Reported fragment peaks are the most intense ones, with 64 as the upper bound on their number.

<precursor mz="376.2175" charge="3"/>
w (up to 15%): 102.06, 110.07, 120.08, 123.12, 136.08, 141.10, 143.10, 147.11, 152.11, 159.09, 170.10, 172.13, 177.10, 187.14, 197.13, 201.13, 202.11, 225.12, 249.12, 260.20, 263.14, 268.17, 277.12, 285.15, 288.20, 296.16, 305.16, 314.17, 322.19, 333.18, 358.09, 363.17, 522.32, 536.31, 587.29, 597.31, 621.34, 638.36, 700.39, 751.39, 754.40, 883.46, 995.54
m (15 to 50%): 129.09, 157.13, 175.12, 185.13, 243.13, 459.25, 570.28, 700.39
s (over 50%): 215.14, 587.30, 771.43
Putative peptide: LEIAIQHFR
ID confidence: almost certain
Mods: none; Elemental formula: C52H83N15O13; Monoisotopic mass: 1125.6295 Da; Mass error: +1.1 ppm; Precursor neutral mass: 1125.631 Da; Residues whose order the peaks leave open: L1-E2
Peak identities:
110.07	imm. H
120.08	imm. F
175.12	y1
215.14	a2
225.12	b2-H2O
243.13	b2
296.16	int(EIA-H2O)
305.16	y2-NH3
314.17	int(EIA)
322.19	y2
459.25	y3
570.28	y4-NH3
587.30	y4
700.39	y5
754.40	y6-NH3
771.43	y6
995.54	y8-H2O

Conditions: Protein cleavage by trypsin.